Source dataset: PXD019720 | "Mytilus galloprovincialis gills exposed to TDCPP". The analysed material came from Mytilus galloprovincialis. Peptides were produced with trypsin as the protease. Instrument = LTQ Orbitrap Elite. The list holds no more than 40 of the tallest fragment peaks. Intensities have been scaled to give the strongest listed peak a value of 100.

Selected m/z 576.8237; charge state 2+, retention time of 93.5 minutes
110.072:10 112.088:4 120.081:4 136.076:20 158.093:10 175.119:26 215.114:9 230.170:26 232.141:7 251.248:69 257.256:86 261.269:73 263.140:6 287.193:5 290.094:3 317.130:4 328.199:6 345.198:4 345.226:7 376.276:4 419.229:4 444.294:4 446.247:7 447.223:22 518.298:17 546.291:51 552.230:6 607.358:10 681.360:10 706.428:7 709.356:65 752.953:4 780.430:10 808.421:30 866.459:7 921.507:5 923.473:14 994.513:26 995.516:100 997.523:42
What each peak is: imm. R-NH3 at 112.088, imm. Y at 136.076, y1-NH3 at 158.093, y1 at 175.119, y2-NH3 at 215.114, tag ion at 230.170, y2 at 232.141, b1 at 287.193, y3-NH3 at 328.199, y3 at 345.226, a2 at 419.229, y4 at 444.294, b2 at 447.223, a3 at 518.298, b3 at 546.291, y5 at 607.358, a4 at 681.360, y6 at 706.428, b4 at 709.356, a5 at 780.430, b5 at 808.421, y7 at 866.459, b6 at 921.507
Best candidate: (tmt)-GC(cam)VYVLGR
Assignment confidence: firm, 99%
Formula: C48[13C]4H86N13[15N]O13S
Share of listed intensity explained: 44%
From protein: Argininosuccinate synthase (MGAL_10B048083, A0A8B6HSX4)
Position in protein: 357-364
Taxon: Mytilus galloprovincialis
Residues the ladder does not order: none